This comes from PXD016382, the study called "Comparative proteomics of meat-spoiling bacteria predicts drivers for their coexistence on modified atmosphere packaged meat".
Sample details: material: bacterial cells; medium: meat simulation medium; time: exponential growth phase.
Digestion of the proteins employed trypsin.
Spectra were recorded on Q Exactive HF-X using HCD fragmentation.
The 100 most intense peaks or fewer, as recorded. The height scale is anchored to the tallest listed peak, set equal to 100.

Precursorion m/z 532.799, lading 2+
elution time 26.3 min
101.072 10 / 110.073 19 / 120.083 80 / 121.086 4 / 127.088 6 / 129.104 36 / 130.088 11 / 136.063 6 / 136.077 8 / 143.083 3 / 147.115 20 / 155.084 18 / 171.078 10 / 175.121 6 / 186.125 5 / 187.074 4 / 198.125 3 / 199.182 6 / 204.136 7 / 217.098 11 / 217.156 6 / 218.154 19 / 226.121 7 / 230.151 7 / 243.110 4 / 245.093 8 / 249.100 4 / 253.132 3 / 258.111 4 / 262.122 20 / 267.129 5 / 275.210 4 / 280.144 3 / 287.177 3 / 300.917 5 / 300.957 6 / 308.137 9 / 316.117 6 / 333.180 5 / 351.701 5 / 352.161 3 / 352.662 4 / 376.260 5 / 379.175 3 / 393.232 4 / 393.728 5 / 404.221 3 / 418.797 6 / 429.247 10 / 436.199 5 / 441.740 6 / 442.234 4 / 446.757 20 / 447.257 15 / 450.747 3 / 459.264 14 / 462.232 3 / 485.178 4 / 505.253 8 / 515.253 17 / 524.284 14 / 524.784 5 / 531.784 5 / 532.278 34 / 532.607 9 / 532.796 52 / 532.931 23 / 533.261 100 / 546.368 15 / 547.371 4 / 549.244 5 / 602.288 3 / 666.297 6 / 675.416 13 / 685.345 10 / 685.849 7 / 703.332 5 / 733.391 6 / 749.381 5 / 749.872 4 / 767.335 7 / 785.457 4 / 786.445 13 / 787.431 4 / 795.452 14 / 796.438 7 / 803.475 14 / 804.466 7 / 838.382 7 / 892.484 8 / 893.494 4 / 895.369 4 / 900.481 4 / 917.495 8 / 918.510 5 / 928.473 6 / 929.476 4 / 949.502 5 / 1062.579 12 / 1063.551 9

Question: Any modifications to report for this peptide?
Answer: No, none.

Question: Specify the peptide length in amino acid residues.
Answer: It has 9 residues.

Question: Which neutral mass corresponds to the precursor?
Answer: Take the m/z, subtract 1.00728, multiply what remains by 2, and you get 1063.583 Da.

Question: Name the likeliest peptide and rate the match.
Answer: FNQEGLTKK (very strong)

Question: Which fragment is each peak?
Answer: [(101.07, "imm(Q)"), (120.08, "imm(F)"), (121.09, "imm(F) iso1"), (129.10, "y1-H2O"), (130.09, "y1-NH3"), (147.12, "y1"), (245.09, "b2-NH3"), (262.12, "b2"), (275.21, "y2"), (376.26, "y3"), (393.23, "y7-H2O++"), (393.73, "y7-NH3++"), (450.75, "y8-NH3++"), (459.26, "y8++"), (524.28, "p-NH3++"), (524.78, "p-NH3++ iso1"), (532.80, "p++"), (546.37, "y5"), (547.37, "y5 iso1"), (675.42, "y6"), (785.46, "y7-H2O"), (786.45, "y7-NH3"), (803.48, "y7"), (900.48, "y8-NH3")]

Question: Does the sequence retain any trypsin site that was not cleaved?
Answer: 1, on the C-terminal side of K8.

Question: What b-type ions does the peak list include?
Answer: b2.